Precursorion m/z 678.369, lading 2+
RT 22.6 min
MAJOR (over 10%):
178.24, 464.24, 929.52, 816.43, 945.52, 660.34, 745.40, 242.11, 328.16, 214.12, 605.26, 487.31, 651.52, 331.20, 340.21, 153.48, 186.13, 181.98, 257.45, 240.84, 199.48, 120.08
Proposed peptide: VNNVLAGENGGALK
Chance of being right: 90%
Formula: C57H98N18O20 | Theoretical neutral mass: 1354.7205 Da | Bonds covered: 5 of 13 | Precursor neutral mass: 1354.723 Da
Peak assignments: y_8 at 745.40, y_9 at 816.43, y_10 at 929.52, b_2 at 214.12, b_3 at 328.16, a_2 at 186.13

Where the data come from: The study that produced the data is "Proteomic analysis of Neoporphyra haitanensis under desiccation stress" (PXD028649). Source species: Pyropia haitanensis. Experimental condition: material: thalli; treatment: hydrated (control). Digestion protease: trypsin. Instrument used: Orbitrap Fusion Lumos. Fragmentation used: HCD.